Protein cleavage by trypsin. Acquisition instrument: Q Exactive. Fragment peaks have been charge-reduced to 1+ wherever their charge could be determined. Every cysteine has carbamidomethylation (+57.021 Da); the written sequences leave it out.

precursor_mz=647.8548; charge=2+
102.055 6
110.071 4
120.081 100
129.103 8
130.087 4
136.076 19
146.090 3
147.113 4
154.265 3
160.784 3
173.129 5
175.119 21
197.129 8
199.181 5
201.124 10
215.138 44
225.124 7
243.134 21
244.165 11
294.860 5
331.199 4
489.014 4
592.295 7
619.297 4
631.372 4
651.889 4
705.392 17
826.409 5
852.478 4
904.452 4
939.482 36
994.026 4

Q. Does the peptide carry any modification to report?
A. No.

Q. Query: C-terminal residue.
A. Lysine, written K.

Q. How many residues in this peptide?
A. Residue count: 11.

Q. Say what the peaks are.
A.
imm(F) 120.081
a2 215.138
y8 939.482
b2 243.134
y6 705.392
y2 244.165
int. LS 201.124
y1-H2O 129.103
b2-H2O 225.124
a1 102.055
int. LS-CO 173.129
y3 331.199
y1-NH3 130.087
y1 147.113

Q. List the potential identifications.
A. ELLSFLNFSPK (prob. 99%)

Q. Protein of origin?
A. Uncharacterized protein (Tb05.30H13.710, Q57VA9), residues 574 to 584.

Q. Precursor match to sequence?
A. Error in ppm: -1.4 (calculated m/z 647.8557).